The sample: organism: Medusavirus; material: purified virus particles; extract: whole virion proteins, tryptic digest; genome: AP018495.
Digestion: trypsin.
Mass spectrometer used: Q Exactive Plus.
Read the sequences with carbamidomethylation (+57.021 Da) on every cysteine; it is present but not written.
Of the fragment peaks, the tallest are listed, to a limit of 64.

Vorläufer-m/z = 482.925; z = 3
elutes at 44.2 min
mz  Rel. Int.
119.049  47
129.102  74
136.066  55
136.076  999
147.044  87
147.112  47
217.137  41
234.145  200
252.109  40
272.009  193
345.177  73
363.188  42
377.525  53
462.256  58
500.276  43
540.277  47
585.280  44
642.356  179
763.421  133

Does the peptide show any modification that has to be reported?
No, none to report.

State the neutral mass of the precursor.
Evaluating 3 × (m/z − 1.00728) gives 1445.753 Da.

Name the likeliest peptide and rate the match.
YGLNHVTSLVESK (confident, 99%)

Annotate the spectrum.
129.102 is y1-H2O | 136.076 is imm. Y | 147.112 is y1 | 234.145 is y2 | 252.109 is int. NH | 345.177 is y3-H2O | 363.188 is y3 | 462.256 is y4 | 500.276 is y9 2+ | 585.280 is b5 | 642.356 is y12 2+ | 763.421 is y7

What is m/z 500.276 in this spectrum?
m/z 500.276 is identified as y9 2+, representing the last 9 residues (HVTSLVESK), charge 2+.

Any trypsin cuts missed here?
Zero missed sites.

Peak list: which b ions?
b5.

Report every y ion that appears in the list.
y1, y2, y3, y4, y7, y9 and y12.